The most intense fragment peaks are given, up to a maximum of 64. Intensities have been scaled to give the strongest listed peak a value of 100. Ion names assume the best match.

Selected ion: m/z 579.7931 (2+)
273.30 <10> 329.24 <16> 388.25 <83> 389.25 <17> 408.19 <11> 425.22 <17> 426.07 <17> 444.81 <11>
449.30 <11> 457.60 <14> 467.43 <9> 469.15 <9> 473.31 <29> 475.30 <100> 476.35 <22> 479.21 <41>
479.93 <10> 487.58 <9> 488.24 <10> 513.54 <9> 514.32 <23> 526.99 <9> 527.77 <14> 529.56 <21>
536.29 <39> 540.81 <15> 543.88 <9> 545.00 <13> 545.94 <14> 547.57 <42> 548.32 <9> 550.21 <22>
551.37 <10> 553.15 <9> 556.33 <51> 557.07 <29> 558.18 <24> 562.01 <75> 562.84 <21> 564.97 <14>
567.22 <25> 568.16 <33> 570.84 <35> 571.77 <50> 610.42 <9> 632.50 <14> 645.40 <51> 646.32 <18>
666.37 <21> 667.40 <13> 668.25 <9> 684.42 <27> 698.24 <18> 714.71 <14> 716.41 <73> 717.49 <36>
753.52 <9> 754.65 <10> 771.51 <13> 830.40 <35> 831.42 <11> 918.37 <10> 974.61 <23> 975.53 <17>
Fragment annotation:
* 329.24 = b4
* 388.25 = y4
* 389.25 = y4 isotope
* 425.22 = b5-H2O
* 475.30 = y5
* 476.35 = y5 isotope
* 514.32 = b6
* 536.29 = y12++
* 567.22 = b7-H2O
* 570.84 = precursor-H2O++
* 571.77 = precursor-NH3++
* 645.40 = y7
* 646.32 = y7 isotope
* 666.37 = b8-H2O
* 684.42 = b8
* 716.41 = y8
* 717.49 = y8 isotope
* 830.40 = y9
* 831.42 = y9 isotope
* 974.61 = y11
* 975.53 = y11 isotope
Top hit: SPGSNAAVSPGSK
Confidence: 99%
PTMs: none
Calculated mass: 1157.5677 Da
Intensity explained: 50%
Bonds covered: 7 of 12
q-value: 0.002
Measured neutral mass: 1157.572 Da
Residues whose order the peaks leave open: G3-S4, A7-V8, P10-K13

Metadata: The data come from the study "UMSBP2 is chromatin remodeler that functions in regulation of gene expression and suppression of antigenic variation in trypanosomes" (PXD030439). Origin (species): Trypanosoma brucei. Peptides were produced with trypsin as the protease. Fragmentation: CID; instrument: LTQ Orbitrap. Expect fragment mass errors of up to 0.5 m/z.